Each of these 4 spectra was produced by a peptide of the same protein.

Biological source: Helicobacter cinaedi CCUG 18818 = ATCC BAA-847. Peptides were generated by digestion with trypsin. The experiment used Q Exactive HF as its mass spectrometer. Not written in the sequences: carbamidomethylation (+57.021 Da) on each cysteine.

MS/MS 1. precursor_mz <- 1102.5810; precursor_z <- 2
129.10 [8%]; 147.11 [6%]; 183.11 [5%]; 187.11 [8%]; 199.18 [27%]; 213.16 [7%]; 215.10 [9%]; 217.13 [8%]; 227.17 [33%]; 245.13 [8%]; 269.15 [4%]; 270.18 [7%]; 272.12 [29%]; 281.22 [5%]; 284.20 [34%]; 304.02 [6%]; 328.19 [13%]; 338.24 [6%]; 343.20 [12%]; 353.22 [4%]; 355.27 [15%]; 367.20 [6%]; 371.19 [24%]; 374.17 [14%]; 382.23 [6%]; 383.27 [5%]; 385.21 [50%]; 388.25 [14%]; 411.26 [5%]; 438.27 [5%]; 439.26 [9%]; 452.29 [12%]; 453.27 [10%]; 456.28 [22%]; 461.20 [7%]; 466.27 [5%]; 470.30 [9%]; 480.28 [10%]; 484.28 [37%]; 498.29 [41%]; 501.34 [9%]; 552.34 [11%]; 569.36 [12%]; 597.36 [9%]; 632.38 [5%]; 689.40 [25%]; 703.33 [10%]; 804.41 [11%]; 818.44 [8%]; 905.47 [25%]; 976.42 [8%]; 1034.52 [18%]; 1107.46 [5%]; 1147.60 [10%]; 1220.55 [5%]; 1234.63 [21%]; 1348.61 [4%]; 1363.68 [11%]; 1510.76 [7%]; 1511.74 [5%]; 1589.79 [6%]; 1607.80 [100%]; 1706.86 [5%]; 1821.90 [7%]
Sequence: ILGVDVPFESLESEGMLGALK 0.99
Ion assignments:
129.10  y1-H2O
147.11  y1
187.11  internal VD-CO
199.18  a2
215.10  internal VD
217.13  internal PF-CO
227.17  b2
245.13  internal PF
270.18  internal LGV
272.12  internal GVD
284.20  b3
355.27  a4
371.19  internal GVDV
374.17  internal PFE
383.27  b4
385.21  internal LGVD
388.25  y4
461.20  internal PFES
470.30  a5
480.28  b5-H2O
498.29  b5
501.34  y5
569.36  a6
597.36  b6
632.38  y6
689.40  y7
703.33  internal PFESLE
804.41  y15^2+
818.44  y8
905.47  y9
1034.52  y10
1147.60  y11
1234.63  y12
1363.68  y13
1510.76  y14
1589.79  y15-H2O
1607.80  y15
1706.86  y16
1821.90  y17

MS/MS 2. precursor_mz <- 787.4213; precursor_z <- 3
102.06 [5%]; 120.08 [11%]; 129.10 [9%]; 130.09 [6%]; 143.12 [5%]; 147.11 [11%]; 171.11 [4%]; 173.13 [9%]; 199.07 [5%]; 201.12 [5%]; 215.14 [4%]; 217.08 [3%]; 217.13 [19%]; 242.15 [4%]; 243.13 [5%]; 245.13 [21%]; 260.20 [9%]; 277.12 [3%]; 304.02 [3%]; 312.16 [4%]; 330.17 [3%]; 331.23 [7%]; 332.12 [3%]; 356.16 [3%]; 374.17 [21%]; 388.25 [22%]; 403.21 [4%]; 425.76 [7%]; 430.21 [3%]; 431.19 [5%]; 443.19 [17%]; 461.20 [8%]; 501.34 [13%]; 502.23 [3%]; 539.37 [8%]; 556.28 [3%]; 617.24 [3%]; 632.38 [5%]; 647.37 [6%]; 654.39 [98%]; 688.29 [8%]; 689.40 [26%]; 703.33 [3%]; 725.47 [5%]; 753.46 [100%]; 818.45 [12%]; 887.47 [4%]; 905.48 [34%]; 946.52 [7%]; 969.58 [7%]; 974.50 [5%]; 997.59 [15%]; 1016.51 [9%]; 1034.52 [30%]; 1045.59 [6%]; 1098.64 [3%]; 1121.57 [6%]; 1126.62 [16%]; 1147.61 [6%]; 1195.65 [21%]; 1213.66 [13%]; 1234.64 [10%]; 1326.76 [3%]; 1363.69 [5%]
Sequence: RILGVDVPFESLESEGMLGALK 0.99
Ion assignments:
102.06  immonium E
120.08  immonium F
129.10  y1-H2O
130.09  y1-NH3
143.12  internal LG-CO
147.11  y1
171.11  internal LG
173.13  internal SL-CO
199.07  internal ES-H2O
201.12  internal SL
215.14  internal LE-CO
217.08  internal ES
217.13  internal PF-CO
242.15  internal LGA
243.13  internal LE
245.13  internal PF
260.20  y2
277.12  internal FE
312.16  internal DVP
330.17  internal ESL
331.23  y3
356.16  internal PFE-H2O
374.17  internal PFE
388.25  y4
425.76  b8^2+
461.20  internal PFES
501.34  y5
539.37  b5
632.38  y6
654.39  b6
689.40  y7
703.33  internal PFESLE
725.47  a7
753.46  b7
818.45  y8
887.47  y9-H2O
905.48  y9
997.59  b9
1016.51  y10-H2O
1034.52  y10
1126.62  b10
1147.61  y11
1195.65  b11-H2O
1213.66  b11
1234.64  y12

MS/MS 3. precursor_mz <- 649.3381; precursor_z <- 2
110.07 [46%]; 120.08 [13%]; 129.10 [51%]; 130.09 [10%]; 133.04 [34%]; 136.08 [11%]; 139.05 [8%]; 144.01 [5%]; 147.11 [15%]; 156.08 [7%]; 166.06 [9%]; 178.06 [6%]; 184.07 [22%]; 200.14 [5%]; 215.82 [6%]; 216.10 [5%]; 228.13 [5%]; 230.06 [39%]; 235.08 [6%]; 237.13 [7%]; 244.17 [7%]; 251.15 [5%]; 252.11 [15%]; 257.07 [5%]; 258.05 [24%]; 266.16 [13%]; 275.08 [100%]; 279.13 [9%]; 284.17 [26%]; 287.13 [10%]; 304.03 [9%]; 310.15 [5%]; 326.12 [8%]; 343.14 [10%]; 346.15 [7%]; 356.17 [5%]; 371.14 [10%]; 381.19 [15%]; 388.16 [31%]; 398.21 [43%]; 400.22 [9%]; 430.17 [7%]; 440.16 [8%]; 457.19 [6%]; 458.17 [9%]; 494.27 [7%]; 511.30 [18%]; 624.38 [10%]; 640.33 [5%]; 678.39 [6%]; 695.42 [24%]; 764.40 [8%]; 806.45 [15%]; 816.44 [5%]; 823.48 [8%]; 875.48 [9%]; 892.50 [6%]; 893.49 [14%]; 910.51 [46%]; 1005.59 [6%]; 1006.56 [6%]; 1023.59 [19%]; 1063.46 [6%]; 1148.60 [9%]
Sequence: CNLSQALINHK 0.99
Ion assignments:
110.07  immonium H
129.10  y1-H2O
130.09  y1-NH3
133.04  a1
147.11  y1
200.14  internal NL-CO
216.10  internal SQ
228.13  internal NL
252.11  internal NH
257.07  b2-H2O
258.05  b2-NH3
266.16  y2-H2O
275.08  b2
284.17  y2
287.13  internal SQA
371.14  b3-NH3
381.19  y3-NH3
388.16  b3
398.21  y3
400.22  internal LSQA
457.19  b4-H2O
458.17  b4-NH3
494.27  y4-NH3
511.30  y4
624.38  y5
640.33  prec-H2O^2+
678.39  y6-NH3
695.42  y6
806.45  y7-NH3
823.48  y7
892.50  y8-H2O
893.49  y8-NH3
910.51  y8
1006.56  y9-NH3
1023.59  y9

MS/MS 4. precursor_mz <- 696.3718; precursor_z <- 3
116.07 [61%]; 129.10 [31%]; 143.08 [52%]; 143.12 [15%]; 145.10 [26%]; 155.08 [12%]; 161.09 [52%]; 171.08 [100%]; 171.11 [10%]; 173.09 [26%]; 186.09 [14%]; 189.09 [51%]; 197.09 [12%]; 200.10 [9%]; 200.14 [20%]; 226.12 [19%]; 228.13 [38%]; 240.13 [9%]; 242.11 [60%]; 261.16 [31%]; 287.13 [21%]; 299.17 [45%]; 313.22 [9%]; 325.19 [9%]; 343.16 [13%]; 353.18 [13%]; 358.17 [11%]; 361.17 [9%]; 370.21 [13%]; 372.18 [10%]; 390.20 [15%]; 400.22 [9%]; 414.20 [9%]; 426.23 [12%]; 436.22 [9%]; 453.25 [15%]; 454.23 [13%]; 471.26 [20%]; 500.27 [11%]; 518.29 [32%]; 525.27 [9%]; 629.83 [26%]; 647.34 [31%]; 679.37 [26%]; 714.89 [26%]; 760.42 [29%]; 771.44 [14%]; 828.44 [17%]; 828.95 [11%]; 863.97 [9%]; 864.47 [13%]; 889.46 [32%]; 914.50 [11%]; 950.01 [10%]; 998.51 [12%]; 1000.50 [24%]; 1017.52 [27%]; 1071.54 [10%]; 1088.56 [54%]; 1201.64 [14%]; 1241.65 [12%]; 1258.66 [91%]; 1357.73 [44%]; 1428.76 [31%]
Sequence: STATANLAVGLAQEIEKENK 0.99
Ion assignments:
129.10  y1-H2O
143.12  internal AV-CO
145.10  internal TA-CO
155.08  internal TA-H2O
161.09  a2
171.08  b2-H2O
171.11  internal AV
173.09  internal TA
186.09  internal AN
189.09  b2
200.10  internal AQ
200.14  internal NL-CO
228.13  internal NL
242.11  b3-H2O
261.16  y2
287.13  internal TAN
299.17  internal ANL
343.16  b4-H2O
358.17  internal ATAN
361.17  b4
370.21  internal ANLA
372.18  internal EIE
390.20  y3
400.22  internal TANL
414.20  b5-H2O
500.27  internal EIEK
518.29  y4
629.83  y11^2+
647.34  y5
679.37  y12^2+
714.89  y13^2+
760.42  y6
771.44  y14^2+
863.97  y16^2+
864.47  y16^2+ isotope
889.46  y7
914.50  y17^2+
950.01  y18^2+
1000.50  y8-NH3
1017.52  y8
1071.54  y9-NH3
1088.56  y9
1201.64  y10
1258.66  y11
1357.73  y12
1428.76  y13

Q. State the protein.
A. Septum site-determining protein MinD (minD, A0AAI8MPW2).

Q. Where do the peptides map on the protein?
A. STATANLAVGLAQEIEKENK (17-36), CNLSQALINHK (72-82), RILGVDVPFESLESEGMLGALK (246-267), ILGVDVPFESLESEGMLGALK (247-267).

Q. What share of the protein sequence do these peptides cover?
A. They cover 53 of 271 residues (20%).